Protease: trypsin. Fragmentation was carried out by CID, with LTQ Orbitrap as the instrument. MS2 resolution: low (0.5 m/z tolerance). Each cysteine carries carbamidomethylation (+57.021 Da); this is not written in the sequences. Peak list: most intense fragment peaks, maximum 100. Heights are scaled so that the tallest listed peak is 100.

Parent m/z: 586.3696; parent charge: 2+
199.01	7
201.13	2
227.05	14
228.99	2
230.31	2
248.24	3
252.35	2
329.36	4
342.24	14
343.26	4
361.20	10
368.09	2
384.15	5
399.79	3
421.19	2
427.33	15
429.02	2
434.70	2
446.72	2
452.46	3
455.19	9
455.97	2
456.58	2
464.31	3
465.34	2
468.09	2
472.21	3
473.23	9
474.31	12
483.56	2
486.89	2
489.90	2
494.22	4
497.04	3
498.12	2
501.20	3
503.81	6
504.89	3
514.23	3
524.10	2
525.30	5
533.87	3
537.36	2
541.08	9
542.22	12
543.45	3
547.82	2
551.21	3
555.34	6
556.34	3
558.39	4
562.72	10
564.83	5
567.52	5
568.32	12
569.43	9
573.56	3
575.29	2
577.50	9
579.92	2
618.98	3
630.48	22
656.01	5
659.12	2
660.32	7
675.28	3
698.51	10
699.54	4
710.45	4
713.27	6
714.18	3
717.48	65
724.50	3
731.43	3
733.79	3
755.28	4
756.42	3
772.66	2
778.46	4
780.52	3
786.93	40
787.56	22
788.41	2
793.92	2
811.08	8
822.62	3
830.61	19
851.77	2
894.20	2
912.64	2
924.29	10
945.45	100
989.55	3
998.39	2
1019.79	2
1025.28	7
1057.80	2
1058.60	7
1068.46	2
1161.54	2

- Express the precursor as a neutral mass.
  Computed: 1170.725 Da. Method: (m/z − 1.00728) × 2.

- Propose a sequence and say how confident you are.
  LLDISGVILTK (99%)

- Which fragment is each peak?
  227.05 → b2
248.24 → y2
342.24 → b3
361.20 → y3
427.33 → a4
455.19 → b4
473.23 → y9^2
474.31 → y4
542.22 → b5
555.34 → y5-18
577.50 → parent-18^2
630.48 → y6
698.51 → b7
717.48 → y7
830.61 → y8
924.29 → b9
945.45 → y9
1058.60 → y10

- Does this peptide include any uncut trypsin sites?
  Missed sites: 0.

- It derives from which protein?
  Signal recognition particle protein (ffh, A0ABY6HA56, Acetobacterium wieringae), residues 240 to 250.

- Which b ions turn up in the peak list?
  b2, b3, b4, b5, b7 and b9.

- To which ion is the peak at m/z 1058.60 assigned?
  m/z: 1058.60 | Ion: y10 | Description: the last 10 residues (LDISGVILTK), charge 1+